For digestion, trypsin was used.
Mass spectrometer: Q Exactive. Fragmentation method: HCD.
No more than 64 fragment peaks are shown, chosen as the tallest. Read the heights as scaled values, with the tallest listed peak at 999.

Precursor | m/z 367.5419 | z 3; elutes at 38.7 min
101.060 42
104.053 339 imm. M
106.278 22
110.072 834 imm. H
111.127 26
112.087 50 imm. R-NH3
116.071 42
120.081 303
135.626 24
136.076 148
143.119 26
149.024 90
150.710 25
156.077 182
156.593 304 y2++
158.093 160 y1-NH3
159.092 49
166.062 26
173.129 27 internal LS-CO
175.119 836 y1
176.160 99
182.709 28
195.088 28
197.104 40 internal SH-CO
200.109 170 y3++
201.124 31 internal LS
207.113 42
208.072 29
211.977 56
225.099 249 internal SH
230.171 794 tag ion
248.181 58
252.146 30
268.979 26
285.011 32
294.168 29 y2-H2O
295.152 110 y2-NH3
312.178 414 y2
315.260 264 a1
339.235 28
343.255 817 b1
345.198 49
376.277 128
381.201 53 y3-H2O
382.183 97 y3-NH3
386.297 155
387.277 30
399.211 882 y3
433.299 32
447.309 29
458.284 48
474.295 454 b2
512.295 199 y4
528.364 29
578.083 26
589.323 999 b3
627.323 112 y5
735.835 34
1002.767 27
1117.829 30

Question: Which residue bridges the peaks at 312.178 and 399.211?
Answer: The interval measures 87.033 and matches serine (S), residue mass 87.032.

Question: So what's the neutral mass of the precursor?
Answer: First m/z − 1.00728, then × 3: 1099.604 Da.

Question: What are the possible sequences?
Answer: (+229.16)-LMDLSHR
Reliability: 0.99

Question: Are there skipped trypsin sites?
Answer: Count: 0.

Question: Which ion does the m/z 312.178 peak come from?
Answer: The peak at m/z 312.178 is y2: the last 2 residues (HR), charge 1+.

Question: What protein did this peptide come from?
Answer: 54 kDa nucleoporin (NUP54, A0A669D655), residues 493 to 499.